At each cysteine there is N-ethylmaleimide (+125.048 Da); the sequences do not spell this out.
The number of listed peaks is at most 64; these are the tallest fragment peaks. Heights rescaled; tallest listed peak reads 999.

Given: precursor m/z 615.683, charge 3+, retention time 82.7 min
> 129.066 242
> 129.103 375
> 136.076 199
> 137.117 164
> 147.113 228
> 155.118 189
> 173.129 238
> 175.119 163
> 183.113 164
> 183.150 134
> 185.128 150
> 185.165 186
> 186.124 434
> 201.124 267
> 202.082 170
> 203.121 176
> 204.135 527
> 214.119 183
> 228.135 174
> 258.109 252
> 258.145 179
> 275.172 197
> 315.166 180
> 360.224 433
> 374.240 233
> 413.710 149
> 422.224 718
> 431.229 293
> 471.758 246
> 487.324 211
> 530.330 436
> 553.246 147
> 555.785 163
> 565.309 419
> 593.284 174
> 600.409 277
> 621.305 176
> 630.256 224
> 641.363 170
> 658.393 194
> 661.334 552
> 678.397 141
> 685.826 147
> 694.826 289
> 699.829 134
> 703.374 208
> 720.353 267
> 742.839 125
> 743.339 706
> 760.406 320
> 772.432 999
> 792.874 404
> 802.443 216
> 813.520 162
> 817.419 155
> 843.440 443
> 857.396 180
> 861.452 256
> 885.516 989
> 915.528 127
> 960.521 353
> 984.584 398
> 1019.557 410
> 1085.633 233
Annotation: 129.103 y1-H2O, 147.113 y1, 173.129 int. VT-CO, 183.113 int. VT-H2O, 186.124 y2-H2O, 201.124 int. VT, 204.135 y2, 214.119 int. NV, 228.135 int. LN, 315.166 int. NVT, 360.224 y4, 422.224 b8-H2O++, 431.229 b8++, 471.758 b9-H2O++, 530.330 y6, 641.363 y7-NH3, 658.393 y7, 661.334 b6, 760.406 b7, 772.432 y8, 843.440 b8-H2O, 861.452 b8, 885.516 y9, 960.521 b9, 984.584 y10, 1085.633 y11
First choice: M[Oxidation]KGTLNVTVINQGIGVGK
Reliability: 0.99
Molecular formula: C79H141N23O25S | Theoretical neutral mass: 1844.0190 Da | Cleavages seen: 10 of 17 | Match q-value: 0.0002 | From protein: Phosphoacetylglucosamine mutase (nst, Q9VTZ4) | Taxon: Drosophila melanogaster

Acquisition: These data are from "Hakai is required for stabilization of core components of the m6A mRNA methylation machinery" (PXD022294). Sample origin: Drosophila melanogaster. Recorded for this sample: strain: S2R+; material: cells; silac mix: Hakai knockdown (heavy) vs lacZ control knockdown (light), forward. Protease: trypsin. Instrument: Q Exactive Plus (fragmentation by HCD).